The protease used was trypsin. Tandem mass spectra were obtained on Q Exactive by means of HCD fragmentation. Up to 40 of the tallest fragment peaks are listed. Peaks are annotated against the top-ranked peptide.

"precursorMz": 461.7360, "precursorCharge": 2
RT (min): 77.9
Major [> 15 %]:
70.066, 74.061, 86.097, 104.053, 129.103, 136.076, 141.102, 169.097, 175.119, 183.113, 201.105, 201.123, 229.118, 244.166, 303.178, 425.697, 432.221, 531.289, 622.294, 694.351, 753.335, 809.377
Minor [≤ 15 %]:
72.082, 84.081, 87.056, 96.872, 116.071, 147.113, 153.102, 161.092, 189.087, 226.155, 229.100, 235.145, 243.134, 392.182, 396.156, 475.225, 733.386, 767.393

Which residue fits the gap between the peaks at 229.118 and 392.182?
It works out to 163.064, which fits tyrosine (Y) (residue mass 163.063).

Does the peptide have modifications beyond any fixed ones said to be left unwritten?
Nope.

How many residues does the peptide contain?
8 residues.

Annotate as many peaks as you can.
mz,ion
175.119,y1
303.178,y3
432.221,y4
531.289,y5
694.351,y6
809.377,y7
229.118,b2
392.182,b3
201.123,a2
72.082,imm V
86.097,imm L/I
136.076,imm Y

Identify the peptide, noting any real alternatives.
LDYVEAGR 0.99

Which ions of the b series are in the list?
b2 and b3.

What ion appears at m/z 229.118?
mz=229.118; ion=b2; description=the first 2 residues (LD), charge 1+

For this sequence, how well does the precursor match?
theoretical_mz=461.7351; error=+2.0 ppm.

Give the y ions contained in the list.
y1, y3, y4, y5, y6 and y7.